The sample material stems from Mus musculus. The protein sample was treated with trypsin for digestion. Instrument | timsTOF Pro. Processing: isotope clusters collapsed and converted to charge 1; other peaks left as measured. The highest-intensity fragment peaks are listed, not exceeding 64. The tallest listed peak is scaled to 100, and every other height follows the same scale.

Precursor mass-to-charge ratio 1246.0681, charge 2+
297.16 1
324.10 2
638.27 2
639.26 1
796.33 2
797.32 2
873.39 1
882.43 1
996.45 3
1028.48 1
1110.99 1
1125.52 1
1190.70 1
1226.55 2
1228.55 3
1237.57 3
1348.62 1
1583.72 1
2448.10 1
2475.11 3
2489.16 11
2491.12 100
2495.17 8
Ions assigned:
- 1348.62: y14
- 324.10: b2 +YC(cam)
- 638.27: b5 +INS
- 796.33: b7 +AS
- 996.45: b9 +LS
- 1125.52: b10-H2O
- 1226.55: b11-H2O
- 1237.57: precursor-NH3²⁺
- 2491.12: precursor
Best candidate: YC(cam)INSASLSFTPADSSEAEGSGIK (0.60)
Observed mass: 2490.122 Da